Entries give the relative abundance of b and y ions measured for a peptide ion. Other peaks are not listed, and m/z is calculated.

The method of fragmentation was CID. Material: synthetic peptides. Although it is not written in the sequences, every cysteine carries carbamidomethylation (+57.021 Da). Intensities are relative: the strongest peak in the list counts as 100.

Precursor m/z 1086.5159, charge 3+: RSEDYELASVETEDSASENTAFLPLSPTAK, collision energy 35
357.21	2% <y_7(2+)>
413.76	2% <y_8(2+)>
416.25	9% <y_4>
482.72	3% <b_8(2+)>
488.21	3% <b_4>
503.28	12% <y_5>
573.33	2% <y_11(2+)>
616.37	3% <y_6>
630.35	5% <y_12(2+)>
640.29	2% <b_11(2+)>
651.27	3% <b_5>
694.87	5% <y_13(2+)>
713.42	100% <y_7>
738.39	3% <y_14(2+)>
755.34	5% <b_13(2+)>
773.91	3% <y_15(2+)>
780.32	7% <b_6>
812.85	4% <b_14(2+)>
817.43	12% <y_16(2+)>
826.50	35% <y_8>
856.37	4% <b_15(2+)>
874.94	2% <y_17(2+)>
891.89	3% <b_16(2+)>
893.40	12% <b_7>
935.40	7% <b_17(2+)>
939.46	7% <y_18(2+)>
964.44	18% <b_8>
973.57	28% <y_9>
989.98	9% <y_19(2+)>
999.92	4% <b_18(2+)>
1044.61	18% <y_10>
1051.47	26% <b_9>
1054.51	39% <y_20(2+)>
1056.95	10% <b_19(2+)>
1107.47	9% <b_20(2+)>
1142.99	7% <b_21(2+)>
1145.66	9% <y_11>
1147.56	5% <y_22(2+)>
1150.54	14% <b_10>
1183.07	5% <y_23(2+)>
1216.52	25% <b_22(2+)>
1239.62	3% <y_24(2+)>
1259.70	16% <y_12>
1273.06	73% <b_23(2+)>
1279.58	10% <b_11>
1304.14	2% <y_25(2+)>
1321.59	4% <b_24(2+)>
1378.13	25% <b_25(2+)>
1380.63	5% <b_12>
1385.67	3% <y_26(2+)>
1388.74	6% <y_13>
1421.65	18% <b_26(2+)>
1443.18	5% <y_27(2+)>
1470.18	3% <b_27(2+)>
1475.77	6% <y_14>
1507.70	3% <y_28(2+)>
1509.67	4% <b_13>
1520.70	5% <b_28(2+)>
1546.81	8% <y_15>
1556.22	4% <b_29(2+)>
1624.70	4% <b_14>
1633.84	3% <y_16>
1711.73	2% <b_15>
1748.87	3% <y_17>
1782.77	3% <b_16>

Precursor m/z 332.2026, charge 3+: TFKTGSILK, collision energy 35
147.11	5% <y_1>
187.14	2% <y_3(2+)>
230.66	5% <y_4(2+)>
249.12	9% <b_2>
259.17	2% <y_5(2+)>
260.20	11% <y_2>
268.15	1% <b_5(2+)>
309.69	2% <y_6(2+)>
311.66	4% <b_6(2+)>
368.21	1% <b_7(2+)>
373.28	58% <y_3>
377.22	1% <b_3>
424.75	3% <b_8(2+)>
447.28	100% <y_8(2+)>
460.31	4% <y_4>
478.27	1% <b_4>
517.33	3% <y_5>
618.38	7% <y_6>
622.32	2% <b_6>

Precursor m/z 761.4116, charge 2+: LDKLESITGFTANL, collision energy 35
229.12	2% <b_2>
246.14	7% <y_2>
317.18	4% <y_3>
357.21	4% <b_3>
400.23	2% <b_7(2+)>
418.23	18% <y_4>
470.30	11% <b_4>
479.27	2% <b_9(2+)>
552.80	2% <b_10(2+)>
565.30	7% <y_5>
599.34	48% <b_5>
603.32	2% <b_11(2+)>
622.32	24% <y_6>
638.84	13% <b_12(2+)>
647.36	5% <y_12(2+)>
686.37	27% <b_6>
695.86	49% <b_13(2+)>
704.87	11% <y_13(2+)>
723.37	100% <y_7>
799.46	94% <b_7>
836.45	12% <y_8>
900.50	44% <b_8>
923.48	37% <y_9>
957.53	9% <b_9>
1052.53	10% <y_10>
1104.59	60% <b_10>
1165.61	6% <y_11>
1205.64	17% <b_11>
1276.68	26% <b_12>
1293.70	2% <y_12>

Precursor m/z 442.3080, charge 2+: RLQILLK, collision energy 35
147.11	18% <y_1>
256.17	4% <b_4(2+)>
260.20	23% <y_2>
270.19	2% <b_2>
312.71	7% <b_5(2+)>
364.26	3% <y_6(2+)>
369.26	2% <b_6(2+)>
373.28	10% <y_3>
398.25	13% <b_3>
486.36	6% <y_4>
511.34	32% <b_4>
614.42	2% <y_5>
624.42	82% <b_5>
727.51	4% <y_6>
737.50	100% <b_6>

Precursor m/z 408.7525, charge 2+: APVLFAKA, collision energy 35
169.10	18% <b_2>
218.15	3% <y_2>
268.17	13% <b_3>
289.19	13% <y_3>
324.71	8% <y_6(2+)>
364.23	21% <b_7(2+)>
373.23	100% <y_7(2+)>
381.25	17% <b_4>
436.26	34% <y_4>
528.32	7% <b_5>
549.34	40% <y_5>
599.36	13% <b_6>
648.41	39% <y_6>
727.45	5% <b_7>
745.46	4% <y_7>

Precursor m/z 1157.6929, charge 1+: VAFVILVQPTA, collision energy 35
416.21	3% <y_4>
417.25	3% <b_4>
530.33	14% <b_5>
628.37	2% <y_6>
643.42	55% <b_6>
741.45	5% <y_7>
742.49	85% <b_7>
870.54	100% <b_8>
967.60	4% <b_9>
1068.65	6% <b_10>

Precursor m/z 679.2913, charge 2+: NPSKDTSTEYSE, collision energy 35
212.10	4% <b_2>
235.09	30% <y_2>
299.14	3% <b_3>
398.16	32% <y_3>
427.23	5% <b_4>
480.72	12% <b_9(2+)>
527.20	19% <y_4>
530.23	3% <y_9(2+)>
542.26	7% <b_5>
562.25	48% <b_10(2+)>
573.74	14% <y_10(2+)>
605.76	100% <b_11(2+)>
622.27	91% <y_11(2+)>
628.25	35% <y_5>
643.30	34% <b_6>
715.28	17% <y_6>
730.34	15% <b_7>
816.33	6% <y_7>
831.38	24% <b_8>
931.35	6% <y_8>
960.43	70% <b_9>
1059.45	16% <y_9>
1123.49	75% <b_10>
1146.48	15% <y_10>
1210.52	15% <b_11>